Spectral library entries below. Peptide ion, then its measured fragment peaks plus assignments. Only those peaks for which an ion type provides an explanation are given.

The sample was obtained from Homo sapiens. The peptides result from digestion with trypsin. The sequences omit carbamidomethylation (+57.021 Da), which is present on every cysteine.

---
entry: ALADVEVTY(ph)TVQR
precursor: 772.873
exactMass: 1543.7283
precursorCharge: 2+
mz: [256.167,371.191,399.225,402.250,442.263,470.265,503.290,599.303,680.807,681.312,698.368,746.320,763.861,799.417,847.368,946.438,1042.438,1057.471,1075.481,1174.550,1224.563,1289.579]
intensity: [4,26,9,15,7,34,9,13,12,14,22,19,19,9,100,95,3,11,75,30,5,16]
label: ["b3","b4","internal-LADV","y3","a5","b5","y4","b6","y11²⁺","y11²⁺ 13C","b7","y5","parent-H2O²⁺","b8","y6","y7","b9","y8-H2O","y8","y9","b11-H2O","y10"]
Confidence: high